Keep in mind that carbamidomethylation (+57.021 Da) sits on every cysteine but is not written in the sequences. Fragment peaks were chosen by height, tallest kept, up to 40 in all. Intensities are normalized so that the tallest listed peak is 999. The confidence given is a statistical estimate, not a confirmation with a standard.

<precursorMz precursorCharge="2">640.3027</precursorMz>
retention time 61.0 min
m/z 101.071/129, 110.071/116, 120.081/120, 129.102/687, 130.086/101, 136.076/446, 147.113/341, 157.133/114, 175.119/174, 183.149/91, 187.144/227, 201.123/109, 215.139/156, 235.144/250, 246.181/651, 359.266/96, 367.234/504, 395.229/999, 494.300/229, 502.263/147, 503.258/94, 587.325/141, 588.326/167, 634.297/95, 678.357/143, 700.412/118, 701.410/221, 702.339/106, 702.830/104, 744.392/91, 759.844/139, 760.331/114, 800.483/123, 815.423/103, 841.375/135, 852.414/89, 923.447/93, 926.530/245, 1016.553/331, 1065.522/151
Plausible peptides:
1. GIM(+15.99)M(+15.99)AELPTER	0.90
Calculated mass: 1278.5948 Da
Error: -3.1 ppm
Bond coverage: 4 of 10
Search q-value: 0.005
Neutral mass: 1278.591 Da
Order not fixed by the main ion series: G1-M4, E6-L7, P8-E10
Assigned peaks:
m/z 101.071/129 (none), 110.071/116 (none), 120.081/120 (none), 129.102/687 (none), 130.086/101 (none), 136.076/446 (none), 147.113/341 (none), 157.133/114 (none), 175.119/174 (y1), 183.149/91 (none), 187.144/227 (none), 201.123/109 (none), 215.139/156 (none), 235.144/250 (none), 246.181/651 (none), 359.266/96 (none), 367.234/504 (none), 395.229/999 (none), 494.300/229 (none), 502.263/147 (y4), 503.258/94 (none), 587.325/141 (none), 588.326/167 (none), 634.297/95 (none), 678.357/143 (none), 700.412/118 (none), 701.410/221 (none), 702.339/106 (none), 702.830/104 (none), 744.392/91 (y6), 759.844/139 (none), 760.331/114 (b7-H2O), 800.483/123 (none), 815.423/103 (y7), 841.375/135 (none), 852.414/89 (none), 923.447/93 (none), 926.530/245 (none), 1016.553/331 (none), 1065.522/151 (none)

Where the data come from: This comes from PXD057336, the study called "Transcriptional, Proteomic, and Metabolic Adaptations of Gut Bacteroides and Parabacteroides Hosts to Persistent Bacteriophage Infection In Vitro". The sample was digested using trypsin. Fragmentation was carried out by HCD, with Orbitrap Exploris 480 as the instrument.